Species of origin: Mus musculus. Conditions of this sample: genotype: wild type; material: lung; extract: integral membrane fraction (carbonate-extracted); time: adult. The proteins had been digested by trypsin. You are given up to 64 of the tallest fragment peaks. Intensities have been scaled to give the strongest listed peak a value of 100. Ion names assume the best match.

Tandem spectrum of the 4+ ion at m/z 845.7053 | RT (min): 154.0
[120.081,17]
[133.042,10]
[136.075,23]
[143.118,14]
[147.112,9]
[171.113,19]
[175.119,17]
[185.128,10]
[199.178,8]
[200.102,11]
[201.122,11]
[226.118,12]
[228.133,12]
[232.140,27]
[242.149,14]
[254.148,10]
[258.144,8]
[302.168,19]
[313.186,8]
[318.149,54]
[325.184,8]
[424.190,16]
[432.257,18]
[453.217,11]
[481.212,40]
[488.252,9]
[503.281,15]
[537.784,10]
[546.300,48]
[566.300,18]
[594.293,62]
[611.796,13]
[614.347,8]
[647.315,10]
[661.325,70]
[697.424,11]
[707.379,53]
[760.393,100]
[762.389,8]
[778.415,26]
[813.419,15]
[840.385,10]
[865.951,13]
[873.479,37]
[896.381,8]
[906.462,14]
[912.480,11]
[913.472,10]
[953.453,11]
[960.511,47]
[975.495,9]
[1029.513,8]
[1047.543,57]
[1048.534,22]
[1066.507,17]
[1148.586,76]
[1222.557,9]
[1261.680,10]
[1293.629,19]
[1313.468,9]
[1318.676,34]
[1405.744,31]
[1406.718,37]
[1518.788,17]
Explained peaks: 175.12 (y1), 232.14 (y2), 432.26 (y4), 546.30 (y5), 661.33 (y6), 760.39 (y7), 873.48 (y8), 960.51 (y9), 1047.54 (y10), 1148.59 (y11), 1261.68 (y12), 1318.68 (y13), 1405.74 (y14), 171.11 (b2), 318.15 (b3), 481.21 (b4), 594.29 (b5), 707.38 (b6), 778.42 (b7), 906.46 (b8), 1066.51 (b9), 1293.63 (b12), 1406.72 (b13), 254.15 (b3-CH4SO), 143.12 (a2), 453.22 (a4), 566.30 (a5), 185.13 (internal-IA), 200.10 (internal-AQ), 201.12 (internal-LS), 228.13 (internal-VGA), 242.15 (internal-GAI), 258.14 (internal-LSG), 313.19 (internal-IAQ), 424.19 (internal-M(+15.99)YI), 133.04 (immonium C(cam)), 136.08 (immonium Y)
Likeliest peptide: AVM(+15.99)YIIAQC(+57.02)VGAIVATAILSGITSSLVDNSLGR, 99%
Chemical formula: C147H251N39O47S2
Monoisotopic mass: 3378.7891 Da
Error: +0.9 ppm
Explained intensity: 78%
Cleavages seen: 23 of 32
From protein: Aquaporin-1 (Aqp1, Q02013)
Organism: Mus musculus
Order not shown by the fragments: A1-V2, V10-A12, V14-L19, S30-L31